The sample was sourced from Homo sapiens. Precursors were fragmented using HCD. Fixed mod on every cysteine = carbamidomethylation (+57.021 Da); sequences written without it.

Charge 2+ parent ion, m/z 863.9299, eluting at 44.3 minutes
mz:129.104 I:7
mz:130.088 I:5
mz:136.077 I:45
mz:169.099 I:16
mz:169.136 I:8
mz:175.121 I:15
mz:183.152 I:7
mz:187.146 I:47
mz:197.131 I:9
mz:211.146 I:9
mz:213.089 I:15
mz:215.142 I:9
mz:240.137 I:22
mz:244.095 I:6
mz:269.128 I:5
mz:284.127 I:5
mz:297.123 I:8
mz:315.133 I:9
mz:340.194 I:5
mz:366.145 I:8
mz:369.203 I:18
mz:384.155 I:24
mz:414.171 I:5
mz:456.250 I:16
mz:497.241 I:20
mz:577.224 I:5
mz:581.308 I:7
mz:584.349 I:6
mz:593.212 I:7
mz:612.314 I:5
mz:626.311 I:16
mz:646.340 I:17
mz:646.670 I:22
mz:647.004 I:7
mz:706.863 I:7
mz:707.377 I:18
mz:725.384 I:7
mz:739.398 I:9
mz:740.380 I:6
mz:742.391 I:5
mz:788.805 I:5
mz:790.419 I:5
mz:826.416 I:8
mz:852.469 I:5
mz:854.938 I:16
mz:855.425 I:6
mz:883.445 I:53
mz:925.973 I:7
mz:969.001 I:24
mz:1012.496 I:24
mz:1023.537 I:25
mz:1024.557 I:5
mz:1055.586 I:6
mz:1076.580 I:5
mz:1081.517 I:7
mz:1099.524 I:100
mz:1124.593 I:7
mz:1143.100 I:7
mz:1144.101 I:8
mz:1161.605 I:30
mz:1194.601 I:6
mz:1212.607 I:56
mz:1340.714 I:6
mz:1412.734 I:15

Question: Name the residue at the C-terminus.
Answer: Arginine [R].

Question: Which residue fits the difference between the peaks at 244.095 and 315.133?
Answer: Gap of 71.038 observed, consistent with residue mass 71.037 for alanine (A).

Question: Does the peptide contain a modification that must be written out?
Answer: No modification to report.

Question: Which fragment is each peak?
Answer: 175.121 is y1+ | 244.095 is b2+ | 297.123 is b3-H2O+ | 315.133 is b3+ | 369.203 is y3+ | 384.155 is b4-H2O+ | 497.241 is b5-H2O+ | 626.311 is y5+ | 706.863 is y13++ | 739.398 is y6+ | 742.391 is y14++ | 826.416 is y7+ | 854.938 is parent-H2O++ | 855.425 is parent-NH3++ | 883.445 is y8+ | 1012.496 is y9+ | 1081.517 is y10-H2O+ | 1099.524 is y10+ | 1194.601 is y11-H2O+ | 1212.607 is y11+ | 1412.734 is y13+

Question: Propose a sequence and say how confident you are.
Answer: ENASILSEGSLQEGHR, 0.99